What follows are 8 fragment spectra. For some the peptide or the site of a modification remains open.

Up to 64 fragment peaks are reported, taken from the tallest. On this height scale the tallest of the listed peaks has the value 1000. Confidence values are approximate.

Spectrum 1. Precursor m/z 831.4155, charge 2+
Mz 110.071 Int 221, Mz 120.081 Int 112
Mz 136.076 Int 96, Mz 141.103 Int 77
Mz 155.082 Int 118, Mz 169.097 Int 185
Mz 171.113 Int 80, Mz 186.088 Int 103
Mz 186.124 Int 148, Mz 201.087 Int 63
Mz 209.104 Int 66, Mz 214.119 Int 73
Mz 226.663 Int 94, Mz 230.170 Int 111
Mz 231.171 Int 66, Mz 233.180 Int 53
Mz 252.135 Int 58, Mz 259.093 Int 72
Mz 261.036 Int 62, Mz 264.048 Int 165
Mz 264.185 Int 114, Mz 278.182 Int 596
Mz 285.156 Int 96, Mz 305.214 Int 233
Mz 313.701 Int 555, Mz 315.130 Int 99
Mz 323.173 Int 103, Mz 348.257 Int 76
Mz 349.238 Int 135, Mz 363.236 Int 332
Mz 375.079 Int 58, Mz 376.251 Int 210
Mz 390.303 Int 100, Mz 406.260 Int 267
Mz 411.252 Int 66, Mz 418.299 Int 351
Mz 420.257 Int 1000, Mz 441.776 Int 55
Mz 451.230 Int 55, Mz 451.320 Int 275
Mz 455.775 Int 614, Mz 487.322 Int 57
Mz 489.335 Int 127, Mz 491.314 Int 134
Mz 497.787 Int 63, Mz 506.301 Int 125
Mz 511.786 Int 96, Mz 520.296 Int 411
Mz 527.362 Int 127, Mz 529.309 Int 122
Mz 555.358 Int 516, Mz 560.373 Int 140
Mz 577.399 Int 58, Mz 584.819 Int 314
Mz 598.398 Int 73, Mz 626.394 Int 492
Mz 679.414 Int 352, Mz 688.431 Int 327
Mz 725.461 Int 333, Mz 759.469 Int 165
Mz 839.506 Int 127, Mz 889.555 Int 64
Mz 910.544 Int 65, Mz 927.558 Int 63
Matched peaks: [(231.171, "y2"), (418.299, "b1"), (555.358, "b2"), (626.394, "b3"), (725.461, "b4"), (839.506, "b5"), (910.544, "b6"), (455.775, "b6^2"), (520.296, "b7^2"), (584.819, "b8^2"), (511.786, "b7-NH3^2"), (390.303, "a1"), (527.362, "a2"), (598.398, "a3"), (285.156, "internal-AVN"), (315.130, "internal-NAE"), (110.071, "Imm-H"), (305.214, "cleaved tag")]
Possible identities: {"(+304.21)-LHAVNAEEC(+45.99)NVL": "99%"}
Modified residues: a TMTpro tag on the N-terminus and methylthio (MMTS) blocking on C9
Chemical formula: C64[13C]7H117N17[15N]2O22S2
Error: -4.4 ppm
Intensity explained: 37%
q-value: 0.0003
Precursor neutral mass: 1660.816 Da

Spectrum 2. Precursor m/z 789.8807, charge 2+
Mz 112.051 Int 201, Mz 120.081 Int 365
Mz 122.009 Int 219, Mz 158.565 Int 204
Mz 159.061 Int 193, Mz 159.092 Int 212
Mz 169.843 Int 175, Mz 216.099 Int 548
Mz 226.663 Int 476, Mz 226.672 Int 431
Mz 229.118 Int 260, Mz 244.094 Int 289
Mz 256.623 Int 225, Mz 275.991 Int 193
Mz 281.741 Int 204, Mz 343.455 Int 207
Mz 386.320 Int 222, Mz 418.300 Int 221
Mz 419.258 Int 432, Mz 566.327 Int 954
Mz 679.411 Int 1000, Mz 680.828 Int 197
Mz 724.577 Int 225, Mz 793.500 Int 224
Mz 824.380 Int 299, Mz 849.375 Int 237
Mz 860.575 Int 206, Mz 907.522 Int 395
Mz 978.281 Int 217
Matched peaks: [(419.258, "b1"), (566.327, "b2"), (679.411, "b3"), (907.522, "b5"), (120.081, "Imm-F")]
Possible identities: {"(+304.21)-NFILDQC(+45.99)NVY": "45%"}
Precursor neutral mass: 1577.747 Da

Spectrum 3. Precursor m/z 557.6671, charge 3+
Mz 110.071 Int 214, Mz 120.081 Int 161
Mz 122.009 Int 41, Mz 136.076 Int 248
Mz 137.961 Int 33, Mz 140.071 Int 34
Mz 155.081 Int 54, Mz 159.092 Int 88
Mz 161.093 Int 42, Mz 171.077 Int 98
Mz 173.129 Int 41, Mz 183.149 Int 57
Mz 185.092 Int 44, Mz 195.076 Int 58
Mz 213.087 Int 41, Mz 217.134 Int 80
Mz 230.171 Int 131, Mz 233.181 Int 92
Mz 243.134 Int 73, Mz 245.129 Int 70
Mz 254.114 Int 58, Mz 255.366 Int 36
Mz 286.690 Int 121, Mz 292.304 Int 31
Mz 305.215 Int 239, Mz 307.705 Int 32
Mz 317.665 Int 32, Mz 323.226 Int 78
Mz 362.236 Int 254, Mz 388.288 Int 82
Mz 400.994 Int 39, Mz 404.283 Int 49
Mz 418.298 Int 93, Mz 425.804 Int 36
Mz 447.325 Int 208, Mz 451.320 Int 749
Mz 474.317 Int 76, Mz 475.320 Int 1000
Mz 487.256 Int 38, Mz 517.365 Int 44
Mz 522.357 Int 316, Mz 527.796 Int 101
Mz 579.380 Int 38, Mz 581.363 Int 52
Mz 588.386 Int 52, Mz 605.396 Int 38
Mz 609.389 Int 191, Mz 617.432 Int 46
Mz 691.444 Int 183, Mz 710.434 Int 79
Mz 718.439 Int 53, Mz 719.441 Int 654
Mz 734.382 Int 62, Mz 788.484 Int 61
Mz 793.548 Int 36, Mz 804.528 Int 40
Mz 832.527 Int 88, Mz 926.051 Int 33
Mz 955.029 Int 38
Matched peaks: [(451.320, "y1"), (522.357, "y2"), (609.389, "y3"), (710.434, "y4"), (362.236, "b1"), (475.320, "b2"), (719.441, "b4"), (832.527, "b5"), (447.325, "a2"), (691.444, "a4"), (804.528, "a5"), (217.134, "internal-PF-CO"), (243.134, "internal-LE"), (245.129, "internal-PF"), (487.256, "internal-PFLE"), (120.081, "Imm-F"), (305.215, "cleaved tag")]
Possible identities: {"(+304.21)-GIPFLETSAK(+304.21)": "98%"}
Modified residues: a TMTpro tag on the N-terminus and a TMTpro tag on K10
Chemical formula: C65[13C]14H129N13[15N]4O21
Error: -6.3 ppm
Intensity explained: 62%
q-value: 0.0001
Precursor neutral mass: 1669.979 Da

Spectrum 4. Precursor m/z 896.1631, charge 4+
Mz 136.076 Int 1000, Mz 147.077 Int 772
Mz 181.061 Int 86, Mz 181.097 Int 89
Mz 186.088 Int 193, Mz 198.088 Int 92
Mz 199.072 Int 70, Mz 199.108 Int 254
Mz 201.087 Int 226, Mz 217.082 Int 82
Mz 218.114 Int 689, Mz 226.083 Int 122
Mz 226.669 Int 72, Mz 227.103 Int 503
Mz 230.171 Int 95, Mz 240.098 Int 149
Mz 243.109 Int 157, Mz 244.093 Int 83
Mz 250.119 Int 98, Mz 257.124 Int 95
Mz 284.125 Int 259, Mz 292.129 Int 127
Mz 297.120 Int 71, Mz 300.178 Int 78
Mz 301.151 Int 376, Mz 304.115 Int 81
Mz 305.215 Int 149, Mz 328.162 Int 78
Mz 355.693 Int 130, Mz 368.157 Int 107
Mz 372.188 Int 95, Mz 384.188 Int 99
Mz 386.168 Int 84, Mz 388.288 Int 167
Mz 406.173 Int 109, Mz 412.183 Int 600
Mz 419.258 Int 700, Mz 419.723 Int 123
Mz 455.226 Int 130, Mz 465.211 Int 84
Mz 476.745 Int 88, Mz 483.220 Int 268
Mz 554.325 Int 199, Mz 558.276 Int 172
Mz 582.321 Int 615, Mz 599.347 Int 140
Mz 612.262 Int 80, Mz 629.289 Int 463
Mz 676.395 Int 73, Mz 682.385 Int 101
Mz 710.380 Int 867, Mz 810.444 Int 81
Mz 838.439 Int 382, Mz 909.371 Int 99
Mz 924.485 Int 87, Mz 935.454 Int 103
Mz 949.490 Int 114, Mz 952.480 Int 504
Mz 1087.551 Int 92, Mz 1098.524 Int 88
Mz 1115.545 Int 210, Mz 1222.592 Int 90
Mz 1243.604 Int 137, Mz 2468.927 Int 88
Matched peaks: [(147.077, "y1"), (218.114, "y2"), (629.289, "y6"), (419.258, "b1"), (582.321, "b2"), (710.380, "b3"), (838.439, "b4"), (952.480, "b5"), (1115.545, "b6"), (1243.604, "b7"), (201.087, "y2-NH3"), (328.162, "y3-H2O"), (386.168, "y4-NH3"), (612.262, "y6-NH3"), (935.454, "b5-NH3"), (1098.524, "b6-NH3"), (554.325, "a2"), (682.385, "a3"), (810.444, "a4"), (924.485, "a5"), (1087.551, "a6"), (186.088, "internal-GQ"), (199.072, "internal-SE-H2O"), (199.108, "internal-PE-CO"), (217.082, "internal-SE"), (226.083, "internal-NE-H2O"), (227.103, "internal-PE"), (243.109, "internal-QN"), (244.093, "internal-NE"), (257.124, "internal-QQ"), (284.125, "internal-PEG"), (292.129, "internal-YQ"), (304.115, "internal-SES"), (406.173, "internal-QNY"), (412.183, "internal-PEGQ"), (483.220, "internal-PEGQA"), (676.395, "internal-EK(+304.21)N"), (136.076, "Imm-Y"), (305.215, "cleaved tag")]
Possible identities: {"(+304.21)-NYQQNYQNSESGEK(+304.21)NEGSESAPEGQAQ": "90%"}
Modified residues: a TMTpro tag on the N-terminus and a TMTpro tag on K14
Chemical formula: C135[13C]14H227N39[15N]4O59
Error: -5.6 ppm
Intensity explained: 79%
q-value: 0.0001
Precursor neutral mass: 3580.623 Da

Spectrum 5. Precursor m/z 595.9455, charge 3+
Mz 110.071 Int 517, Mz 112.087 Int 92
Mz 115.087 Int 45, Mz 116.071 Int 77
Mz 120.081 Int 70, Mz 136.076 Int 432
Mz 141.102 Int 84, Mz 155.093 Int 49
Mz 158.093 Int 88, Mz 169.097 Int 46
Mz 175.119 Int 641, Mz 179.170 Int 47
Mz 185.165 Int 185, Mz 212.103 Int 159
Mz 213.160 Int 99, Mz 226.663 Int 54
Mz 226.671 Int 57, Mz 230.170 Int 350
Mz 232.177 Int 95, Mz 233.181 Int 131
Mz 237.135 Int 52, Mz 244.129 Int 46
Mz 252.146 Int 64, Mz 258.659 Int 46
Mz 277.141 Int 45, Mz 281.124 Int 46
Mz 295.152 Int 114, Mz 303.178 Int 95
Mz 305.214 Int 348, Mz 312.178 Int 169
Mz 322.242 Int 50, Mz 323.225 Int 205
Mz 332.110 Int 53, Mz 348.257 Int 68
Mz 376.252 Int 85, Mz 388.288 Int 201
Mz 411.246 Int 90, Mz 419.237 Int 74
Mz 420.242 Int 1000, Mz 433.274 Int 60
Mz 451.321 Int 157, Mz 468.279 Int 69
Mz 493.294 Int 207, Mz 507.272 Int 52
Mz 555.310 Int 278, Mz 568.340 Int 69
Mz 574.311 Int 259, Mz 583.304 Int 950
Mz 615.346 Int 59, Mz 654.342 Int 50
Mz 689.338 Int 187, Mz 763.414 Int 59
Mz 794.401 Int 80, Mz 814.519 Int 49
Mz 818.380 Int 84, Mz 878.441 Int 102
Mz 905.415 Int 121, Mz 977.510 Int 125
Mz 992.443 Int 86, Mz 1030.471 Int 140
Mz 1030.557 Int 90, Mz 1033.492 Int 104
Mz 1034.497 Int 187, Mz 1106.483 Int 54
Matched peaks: [(175.119, "y1"), (312.178, "y2"), (411.246, "y3"), (574.311, "y4"), (689.338, "y5"), (818.380, "y6"), (905.415, "y7"), (992.443, "y8"), (1106.483, "y9"), (420.242, "b1"), (583.304, "b2"), (794.401, "b4"), (158.093, "y1-NH3"), (295.152, "y2-NH3"), (555.310, "a2"), (212.103, "internal-PN"), (237.135, "internal-VH"), (332.110, "internal-SED"), (110.071, "Imm-H"), (112.087, "Imm-R-NH3"), (136.076, "Imm-Y"), (305.214, "cleaved tag")]
Possible identities: {"(+304.21)-DYPNSSEDYVHR": "99%"}
Modified residues: a TMTpro tag on the N-terminus
Chemical formula: C71[13C]7H113N19[15N]2O27
Error: -8.0 ppm
Intensity explained: 59%
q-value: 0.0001
Precursor neutral mass: 1784.815 Da

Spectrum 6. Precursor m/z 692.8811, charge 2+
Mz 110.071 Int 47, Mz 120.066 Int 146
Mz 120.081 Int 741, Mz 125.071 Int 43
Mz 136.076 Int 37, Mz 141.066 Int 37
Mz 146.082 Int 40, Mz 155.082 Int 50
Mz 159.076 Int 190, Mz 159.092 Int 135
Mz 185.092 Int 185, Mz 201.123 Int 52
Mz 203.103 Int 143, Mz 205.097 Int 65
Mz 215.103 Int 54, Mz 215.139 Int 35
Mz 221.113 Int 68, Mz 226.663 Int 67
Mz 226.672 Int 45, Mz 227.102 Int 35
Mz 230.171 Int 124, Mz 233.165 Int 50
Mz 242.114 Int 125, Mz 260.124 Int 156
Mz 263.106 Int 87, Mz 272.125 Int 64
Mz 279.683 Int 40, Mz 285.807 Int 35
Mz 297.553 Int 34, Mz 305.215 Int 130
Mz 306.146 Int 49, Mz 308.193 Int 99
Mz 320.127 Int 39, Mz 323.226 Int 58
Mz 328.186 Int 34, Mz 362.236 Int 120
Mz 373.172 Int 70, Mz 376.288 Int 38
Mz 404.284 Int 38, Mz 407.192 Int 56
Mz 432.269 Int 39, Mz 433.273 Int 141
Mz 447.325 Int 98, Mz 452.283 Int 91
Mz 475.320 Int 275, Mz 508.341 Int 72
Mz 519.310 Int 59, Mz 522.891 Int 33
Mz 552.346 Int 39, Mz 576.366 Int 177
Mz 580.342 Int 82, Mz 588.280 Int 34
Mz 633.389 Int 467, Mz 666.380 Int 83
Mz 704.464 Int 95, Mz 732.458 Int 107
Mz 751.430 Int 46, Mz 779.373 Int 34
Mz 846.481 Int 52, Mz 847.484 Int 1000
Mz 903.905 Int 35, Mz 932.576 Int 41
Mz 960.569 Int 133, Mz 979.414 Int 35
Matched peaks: [(120.066, "y1"), (221.113, "y2"), (362.236, "b1"), (475.320, "b2"), (576.366, "b3"), (633.389, "b4"), (732.458, "b5"), (847.484, "b6"), (960.569, "b7"), (203.103, "y2-H2O"), (260.124, "y3-H2O"), (407.192, "y4-H2O"), (447.325, "a2"), (704.464, "a5"), (932.576, "a7"), (141.066, "internal-TG-H2O"), (159.076, "internal-TG"), (205.097, "internal-FG"), (215.103, "internal-VD"), (215.139, "internal-IT"), (272.125, "internal-GVD"), (306.146, "internal-FGT"), (328.186, "internal-VDL"), (373.172, "internal-TGVD"), (120.081, "Imm-F"), (305.215, "cleaved tag")]
Possible identities: {"(+304.21)-GITGVDLFGTT": "99%"}
Modified residues: a TMTpro tag on the N-terminus
Chemical formula: C56[13C]7H102N12[15N]2O20
Error: -6.8 ppm
Intensity explained: 66%
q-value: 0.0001
Precursor neutral mass: 1383.748 Da

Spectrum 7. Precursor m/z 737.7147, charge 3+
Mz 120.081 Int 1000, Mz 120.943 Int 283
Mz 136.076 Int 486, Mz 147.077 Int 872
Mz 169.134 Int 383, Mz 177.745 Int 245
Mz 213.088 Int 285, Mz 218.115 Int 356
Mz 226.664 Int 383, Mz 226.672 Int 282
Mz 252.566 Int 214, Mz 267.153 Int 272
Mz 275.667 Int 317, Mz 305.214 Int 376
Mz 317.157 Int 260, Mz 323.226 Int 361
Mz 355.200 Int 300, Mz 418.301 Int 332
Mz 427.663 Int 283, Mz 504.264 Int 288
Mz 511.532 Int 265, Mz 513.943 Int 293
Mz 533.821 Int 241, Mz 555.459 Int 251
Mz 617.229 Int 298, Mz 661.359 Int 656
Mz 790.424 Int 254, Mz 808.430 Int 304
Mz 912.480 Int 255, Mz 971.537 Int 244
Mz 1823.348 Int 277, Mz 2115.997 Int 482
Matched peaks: [(147.077, "y1"), (218.115, "y2"), (661.359, "b3"), (808.430, "b4"), (790.424, "b4-H2O"), (355.200, "internal-PVSA"), (120.081, "Imm-F"), (136.076, "Imm-Y"), (305.214, "cleaved tag")]
Possible identities: {"(+304.21)-NNQFQALLQYADPVSAQ": "75%"}
Precursor neutral mass: 2210.122 Da

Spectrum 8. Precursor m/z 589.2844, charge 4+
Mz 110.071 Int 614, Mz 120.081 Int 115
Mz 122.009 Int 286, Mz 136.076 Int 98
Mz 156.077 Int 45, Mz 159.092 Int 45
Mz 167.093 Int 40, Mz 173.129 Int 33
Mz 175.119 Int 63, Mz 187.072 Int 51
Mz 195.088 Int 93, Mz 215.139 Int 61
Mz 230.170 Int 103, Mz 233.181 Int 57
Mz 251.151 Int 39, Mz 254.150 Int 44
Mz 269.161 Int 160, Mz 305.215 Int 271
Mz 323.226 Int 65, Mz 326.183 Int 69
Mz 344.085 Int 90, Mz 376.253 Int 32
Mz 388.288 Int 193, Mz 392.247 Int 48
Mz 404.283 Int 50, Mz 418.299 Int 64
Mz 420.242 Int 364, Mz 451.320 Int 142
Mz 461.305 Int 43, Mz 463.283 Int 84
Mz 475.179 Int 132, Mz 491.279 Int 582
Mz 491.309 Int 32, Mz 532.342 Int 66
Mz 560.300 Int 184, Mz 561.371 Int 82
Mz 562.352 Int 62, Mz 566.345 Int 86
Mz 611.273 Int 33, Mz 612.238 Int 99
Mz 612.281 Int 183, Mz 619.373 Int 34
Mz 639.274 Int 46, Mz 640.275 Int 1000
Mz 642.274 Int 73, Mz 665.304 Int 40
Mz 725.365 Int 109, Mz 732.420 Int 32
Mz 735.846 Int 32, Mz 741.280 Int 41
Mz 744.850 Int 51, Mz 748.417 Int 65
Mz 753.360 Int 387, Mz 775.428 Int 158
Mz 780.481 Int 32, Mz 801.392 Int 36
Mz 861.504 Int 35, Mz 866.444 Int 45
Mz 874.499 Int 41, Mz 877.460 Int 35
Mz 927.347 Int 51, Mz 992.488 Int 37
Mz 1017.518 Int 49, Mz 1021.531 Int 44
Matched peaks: [(269.161, "y2"), (326.183, "y3"), (475.179, "y4"), (612.238, "y5"), (741.280, "y6"), (927.347, "y8"), (744.850, "y10^2"), (801.392, "y11^2"), (420.242, "b1"), (491.279, "b2"), (640.275, "b3"), (753.360, "b4"), (866.444, "b5"), (251.151, "y2-H2O"), (735.846, "y10-H2O^2"), (392.247, "a1"), (463.283, "a2"), (612.281, "a3"), (725.365, "a4"), (167.093, "internal-GH-CO"), (187.072, "internal-GE"), (195.088, "internal-GH"), (344.085, "internal-HC(+45.99)G"), (562.352, "internal-EK(+304.21)"), (619.373, "internal-EK(+304.21)G"), (748.417, "internal-EK(+304.21)GE"), (110.071, "Imm-H"), (305.215, "cleaved tag")]
Possible identities: {"(+304.21)-DAC(+45.99)IIEK(+304.21)GEEHC(+45.99)GHL": "99%"}
Modified residues: a TMTpro tag on the N-terminus, methylthio (MMTS) blocking on C3, a TMTpro tag on K7 and methylthio (MMTS) blocking on C12
Chemical formula: C86[13C]14H162N22[15N]4O30S4
Error: -4.2 ppm
Intensity explained: 65%
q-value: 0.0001
Precursor neutral mass: 2353.108 Da

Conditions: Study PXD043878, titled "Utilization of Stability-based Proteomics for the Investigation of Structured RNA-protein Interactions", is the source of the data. The sample under study is from Homo sapiens. Sample details: strain: LNCaP; material: nuclear lysate. Protease used: trypsin. For these measurements the instrument was Orbitrap Exploris 480 and fragmentation was done by HCD.